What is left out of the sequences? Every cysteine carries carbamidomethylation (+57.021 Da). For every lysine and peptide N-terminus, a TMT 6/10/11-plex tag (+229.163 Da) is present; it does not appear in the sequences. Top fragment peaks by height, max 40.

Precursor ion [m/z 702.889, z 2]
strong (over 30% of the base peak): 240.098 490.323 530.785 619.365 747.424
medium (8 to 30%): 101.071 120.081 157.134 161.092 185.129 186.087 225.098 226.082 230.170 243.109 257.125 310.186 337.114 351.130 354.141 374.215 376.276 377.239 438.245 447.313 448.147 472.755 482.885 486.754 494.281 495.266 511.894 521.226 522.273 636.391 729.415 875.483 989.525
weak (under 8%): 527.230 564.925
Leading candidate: FLEQQNAALAA
Posterior probability: 99%
Modified residues: only the fixed ones; Calculated monoisotopic mass: 1403.7612 Da; Intensity explained: 45%; Bonds covered: 7 of 10; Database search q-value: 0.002; Protein match: Desmin (Des, P31001); Location: 127-137; Protein's organism: Mus musculus; Precursor neutral mass: 1403.763 Da; Cleavage: one end was not made by the enzyme; Order taken from the database: A7-L9
Annotation: 101.071 Imm-Q, 120.081 Imm-F, 161.092 y2, 230.170 intact tag, 257.125 NAA internal, 377.239 b1, 490.323 b2, 619.365 b3, 729.415 b4-H2O, 747.424 b4, 875.483 b5, 989.525 b6

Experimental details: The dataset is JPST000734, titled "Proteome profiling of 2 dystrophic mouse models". Derived from Mus musculus. Experimental condition: strain: C57BL/6 background; material: tibialis anterior muscle; health: mixed: healthy and Duchenne muscular dystrophy models; time: 80 weeks of age; multiplexed genotypes: wild type, mdx, mdx52 (3 mice each); fraction: IEF fraction 18. Protein digestion was performed with trypsin. Fragmentation: HCD; instrument: Q Exactive.